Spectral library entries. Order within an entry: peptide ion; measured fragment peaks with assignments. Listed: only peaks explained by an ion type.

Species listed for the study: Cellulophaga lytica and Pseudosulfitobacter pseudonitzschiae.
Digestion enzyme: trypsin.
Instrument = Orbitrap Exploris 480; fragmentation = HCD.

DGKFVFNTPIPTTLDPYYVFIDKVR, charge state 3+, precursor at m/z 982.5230
• 136.076/10 = Imm-Y
• 233.129/11 = int(PY-CO)
• 261.125/9 = int(PY)
• 283.142/14 = b3-H2O
• 301.152/17 = b3
• 402.283/17 = y3
• 424.188/11 = int(PYY)
• 430.208/10 = b4-H2O
• 448.218/23 = b4
• 517.310/10 = y4
• 528.267/65 = int(PTTLD)
• 547.287/33 = b5
• 560.302/10 = b10²⁺
• 630.392/15 = y5
• 650.362/76 = y10²⁺
• 694.358/22 = b6
• 707.872/10 = y11²⁺
• 777.461/44 = y6
• 808.401/10 = b7
• 876.533/31 = y7
• 891.429/13 = b8-H2O
• 909.446/30 = b8
• 913.990/58 = y15²⁺
• 1019.057/17 = y17²⁺
• 1039.596/37 = y8
• 1101.582/12 = b10-H2O
• 1102.550/20 = b10-NH3
• 1119.584/53 = b10
• 1299.713/100 = y10
• 1414.742/30 = y11
• 1527.823/9 = y12
• 1826.979/12 = y15
Probability correct: 99%

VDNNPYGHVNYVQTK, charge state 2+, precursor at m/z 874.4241
• 101.071/9 = Imm-Q
• 129.102/18 = y1-H2O
• 130.087/7 = y1-NH3
• 136.076/9 = Imm-Y
• 147.113/17 = y1
• 215.103/12 = b2
• 229.093/15 = int(NN)
• 230.150/8 = y2-H2O
• 248.161/55 = y2
• 329.145/19 = b3
• 344.121/11 = int(DNN)
• 358.208/27 = y3-H2O
• 359.192/31 = y3-NH3
• 376.219/40 = y3
• 415.195/11 = a4
• 426.160/13 = b4-NH3
• 443.188/41 = b4
• 475.287/25 = y4
• 555.751/7 = b10²⁺
• 637.285/12 = b11²⁺
• 638.354/18 = y5
• 644.332/7 = y11-H2O²⁺
• 653.333/92 = y11²⁺
• 686.272/8 = b6-NH3
• 710.357/24 = y12²⁺
• 752.395/43 = y6
• 758.868/10 = y13-NH3²⁺
• 767.376/45 = y13²⁺
• 816.370/9 = y14-NH3²⁺
• 824.887/18 = y14²⁺
• 851.466/32 = y7
• 865.421/20 = precursor-H2O²⁺
• 865.913/69 = precursor-NH3²⁺
• 869.387/10 = a8
• 897.387/28 = b8
• 988.521/39 = y8
• 996.454/24 = b9
• 1045.544/66 = y9
• 1110.491/18 = b10
• 1208.600/27 = y10
• 1256.537/9 = b11-NH3
• 1273.559/35 = b11
• 1288.634/8 = y11-NH3
• 1305.658/100 = y11
• 1355.609/9 = b12-NH3
• 1372.628/41 = b12
• 1500.686/20 = b13
Probability correct: 99%

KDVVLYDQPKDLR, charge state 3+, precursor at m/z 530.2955
• 101.071/10 = Imm-Q
• 136.076/29 = Imm-Y
• 171.149/9 = int(VV-CO)
• 175.119/25 = y1
• 185.165/7 = int(VL-CO)
• 187.107/11 = int(DV-CO)
• 199.144/10 = int(VV)
• 213.159/6 = int(VL)
• 215.103/22 = int(DV)
• 226.117/13 = b2-H2O
• 227.103/14 = b2-NH3
• 244.127/13 = b2
• 279.098/6 = int(YD)
• 288.203/100 = y2
• 314.172/24 = int(DVV)
• 314.692/17 = y5²⁺
• 325.186/6 = b3-H2O
• 326.171/8 = b3-NH3
• 343.199/11 = b3
• 369.720/11 = y6-H2O²⁺
• 370.212/17 = y6-NH3²⁺
• 392.182/6 = int(LYD)
• 403.228/10 = y3
• 427.256/7 = int(DVVL)
• 436.233/8 = y7²⁺
• 442.268/8 = b4
• 517.768/22 = y8²⁺
• 524.620/22 = precursor-NH3³⁺
• 555.351/14 = b5
• 574.310/34 = y9²⁺
• 623.844/26 = y10²⁺
• 628.378/56 = y5
• 651.342/10 = b11²⁺
• 673.379/14 = y11²⁺
• 718.411/7 = b6
• 730.891/21 = y12²⁺
• 756.436/18 = y6
• 871.463/29 = y7
• 1034.526/34 = y8
• 1147.609/20 = y9
Probability correct: 99%